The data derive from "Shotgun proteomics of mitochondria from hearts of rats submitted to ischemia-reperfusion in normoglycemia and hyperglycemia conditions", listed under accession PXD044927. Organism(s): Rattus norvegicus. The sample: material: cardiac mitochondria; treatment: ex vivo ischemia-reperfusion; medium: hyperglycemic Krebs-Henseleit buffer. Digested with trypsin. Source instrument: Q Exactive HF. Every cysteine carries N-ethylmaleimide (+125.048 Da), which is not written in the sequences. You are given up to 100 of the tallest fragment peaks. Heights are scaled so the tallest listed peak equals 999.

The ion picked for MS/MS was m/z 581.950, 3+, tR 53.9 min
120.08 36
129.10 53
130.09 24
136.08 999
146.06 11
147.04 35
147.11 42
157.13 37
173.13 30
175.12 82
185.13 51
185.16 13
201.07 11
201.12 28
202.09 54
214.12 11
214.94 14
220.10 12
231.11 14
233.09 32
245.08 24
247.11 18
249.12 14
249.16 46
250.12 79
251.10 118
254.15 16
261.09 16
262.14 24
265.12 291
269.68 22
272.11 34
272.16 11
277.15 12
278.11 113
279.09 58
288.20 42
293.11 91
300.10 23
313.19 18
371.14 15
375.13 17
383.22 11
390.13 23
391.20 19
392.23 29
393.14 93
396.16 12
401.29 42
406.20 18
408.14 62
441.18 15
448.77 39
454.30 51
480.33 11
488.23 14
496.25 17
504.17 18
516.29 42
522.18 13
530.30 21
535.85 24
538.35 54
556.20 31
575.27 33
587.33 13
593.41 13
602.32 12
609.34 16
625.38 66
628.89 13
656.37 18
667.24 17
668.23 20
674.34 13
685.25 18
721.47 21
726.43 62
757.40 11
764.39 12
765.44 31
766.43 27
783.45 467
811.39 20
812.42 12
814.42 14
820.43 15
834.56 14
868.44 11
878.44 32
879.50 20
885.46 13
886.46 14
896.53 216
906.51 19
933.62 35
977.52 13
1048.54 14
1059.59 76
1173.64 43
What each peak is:
175.12 → y1
288.20 → y2
401.29 → y3
538.35 → y4
269.68 → y4^2
625.38 → y5
313.19 → y5^2
726.43 → y6
783.45 → y7
392.23 → y7^2
896.53 → y8
448.77 → y8^2
1059.59 → y9
530.30 → y9^2
1173.64 → y10
293.11 → b2
408.14 → b3
685.25 → b5
765.44 → y7-H2O
766.43 → y7-NH3
383.22 → y7-H2O^2
879.50 → y8-NH3
390.13 → b3-H2O
667.24 → b5-H2O
265.12 → a2
245.08 → int(EN[Deamidated])
249.16 → int(YL-CO)
250.12 → int(YN-CO)
277.15 → int(YL)
278.11 → int(YN)
391.20 → int(NYL)
393.14 → int(N[Deamidated]YN)
441.18 → int(YNY)
522.18 → int(EN[Deamidated]YN)
556.20 → int(N[Deamidated]YNY)
136.08 → imm. Y
Likeliest peptide: YEN[Deamidated]YNYLGTSHLLR
Estimated probability: 0.99
Calculated monoisotopic mass: 1742.8264 Da | Explained intensity: 69% | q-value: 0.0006 | Observed mass: 1742.828 Da | Order taken from the database: Y1-E2